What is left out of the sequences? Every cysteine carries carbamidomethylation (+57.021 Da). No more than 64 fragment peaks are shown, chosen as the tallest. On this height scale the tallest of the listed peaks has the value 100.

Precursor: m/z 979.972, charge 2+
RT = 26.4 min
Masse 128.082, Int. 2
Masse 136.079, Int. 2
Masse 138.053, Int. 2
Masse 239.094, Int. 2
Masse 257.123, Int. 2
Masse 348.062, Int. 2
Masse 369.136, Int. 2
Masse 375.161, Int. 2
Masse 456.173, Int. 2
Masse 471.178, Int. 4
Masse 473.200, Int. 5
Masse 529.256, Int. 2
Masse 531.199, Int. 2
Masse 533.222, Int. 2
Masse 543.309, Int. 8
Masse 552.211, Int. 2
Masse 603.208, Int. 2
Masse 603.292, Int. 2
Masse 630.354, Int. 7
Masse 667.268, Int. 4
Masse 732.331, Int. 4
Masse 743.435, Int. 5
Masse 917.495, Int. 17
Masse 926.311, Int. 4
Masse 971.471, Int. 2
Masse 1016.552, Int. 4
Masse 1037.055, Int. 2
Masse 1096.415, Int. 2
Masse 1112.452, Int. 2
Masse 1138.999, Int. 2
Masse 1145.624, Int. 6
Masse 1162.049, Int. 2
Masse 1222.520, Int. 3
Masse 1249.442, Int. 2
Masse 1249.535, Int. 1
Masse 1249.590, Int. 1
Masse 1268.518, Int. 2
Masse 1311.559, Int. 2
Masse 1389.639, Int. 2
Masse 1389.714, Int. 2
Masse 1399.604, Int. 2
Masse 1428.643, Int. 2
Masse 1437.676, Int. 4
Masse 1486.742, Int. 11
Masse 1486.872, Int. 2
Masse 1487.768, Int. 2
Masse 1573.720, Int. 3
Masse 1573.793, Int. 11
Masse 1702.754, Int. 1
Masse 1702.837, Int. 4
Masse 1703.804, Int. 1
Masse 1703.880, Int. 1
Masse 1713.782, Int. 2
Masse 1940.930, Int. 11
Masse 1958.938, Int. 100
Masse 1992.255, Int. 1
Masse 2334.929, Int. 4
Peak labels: y6 = 630.354, y7 +L = 743.435, y9 +SS = 917.495, y11 +EV = 1145.624, y14 +PDE = 1486.742, y15 +S = 1573.793, y16 +E = 1702.837, b2 +QQ = 257.123, b4 +ES = 473.200, b16 = 1713.782, b3-NH3 = 369.136, b4-NH3 = 456.173, b6-H2O = 667.268, b10-NH3 = 1112.452, b12-H2O = 1311.559, b13-NH3 = 1399.604, parent-NH3^2+ = 971.471, parent = 1958.938
Plausible peptides:
#1 QQESPDEEVSSLSPTVAR	90%
Chemical formula: C80H131N23O34 | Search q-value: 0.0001 | Neutral mass: 1957.929 Da | Residues whose order the peaks leave open: P5-E7, E8-V9, S13-V16, A17-R18

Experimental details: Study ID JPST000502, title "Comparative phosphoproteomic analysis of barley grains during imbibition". The study asks how after-ripening, which reduces grain dormancy, changes phosphosignaling in barley embryos during water imbibition. Freshly harvested and after-ripened half-grains were imbibed for 0, 1, 3 and 10 h, and the phosphoproteomes of the dissected embryos were compared. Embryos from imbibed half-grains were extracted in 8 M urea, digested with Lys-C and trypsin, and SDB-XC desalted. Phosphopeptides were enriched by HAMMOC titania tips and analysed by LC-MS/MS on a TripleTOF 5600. Experimental condition: organism: Hordeum vulgare; strain: Golden Promise; material: embryo; extract: phosphopeptide enrichment (HAMMOC, titania). Enzyme: trypsin. Instrument: TripleTOF 5600.